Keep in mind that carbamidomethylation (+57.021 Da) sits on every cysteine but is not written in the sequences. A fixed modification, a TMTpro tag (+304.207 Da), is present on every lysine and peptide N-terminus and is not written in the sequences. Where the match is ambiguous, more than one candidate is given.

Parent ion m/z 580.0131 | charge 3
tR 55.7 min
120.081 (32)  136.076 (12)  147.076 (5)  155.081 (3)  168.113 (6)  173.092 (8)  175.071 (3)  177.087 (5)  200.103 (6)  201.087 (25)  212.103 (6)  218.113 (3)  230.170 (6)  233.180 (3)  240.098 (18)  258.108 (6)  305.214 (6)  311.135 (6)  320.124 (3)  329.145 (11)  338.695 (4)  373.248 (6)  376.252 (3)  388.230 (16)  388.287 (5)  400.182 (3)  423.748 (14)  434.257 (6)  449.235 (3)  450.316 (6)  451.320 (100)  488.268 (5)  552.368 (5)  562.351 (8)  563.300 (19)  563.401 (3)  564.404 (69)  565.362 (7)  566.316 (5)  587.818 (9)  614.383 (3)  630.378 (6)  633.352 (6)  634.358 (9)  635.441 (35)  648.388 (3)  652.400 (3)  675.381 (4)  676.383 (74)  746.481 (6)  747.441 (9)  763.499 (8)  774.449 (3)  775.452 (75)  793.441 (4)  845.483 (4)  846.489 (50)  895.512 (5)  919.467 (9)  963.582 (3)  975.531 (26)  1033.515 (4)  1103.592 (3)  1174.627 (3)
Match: EELVAEQAIK [75%] or EELVAEQALK [25%]
Observed mass: 1737.017 Da
Labelled peaks (first sequence): 451.32 -> y1 | 564.40 -> y2 | 635.44 -> y3 | 763.50 -> y4 | 963.58 -> y6 | 434.26 -> b1 | 563.30 -> b2 | 676.38 -> b3 | 775.45 -> b4 | 846.49 -> b5 | 975.53 -> b6 | 1103.59 -> b7 | 1174.63 -> b8 | 648.39 -> a3 | 173.09 -> AE-CO internal | 200.10 -> QA internal | 201.09 -> AE internal | 240.10 -> EQ-H2O internal | 258.11 -> EQ internal | 311.14 -> AEQ-H2O internal | 329.15 -> AEQ internal | 400.18 -> AEQA internal | 305.21 -> tag ion

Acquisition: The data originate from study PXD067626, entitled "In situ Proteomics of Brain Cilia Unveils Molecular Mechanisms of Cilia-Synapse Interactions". Organism(s): Mus musculus. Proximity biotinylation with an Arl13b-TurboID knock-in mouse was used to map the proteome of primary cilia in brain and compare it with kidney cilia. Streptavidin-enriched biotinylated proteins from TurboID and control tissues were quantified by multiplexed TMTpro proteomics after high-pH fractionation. Recorded for this sample: extract: streptavidin-enriched biotinylated proteins; fraction: fraction 4. The sample was digested using trypsin. Precursors were fragmented using HCD.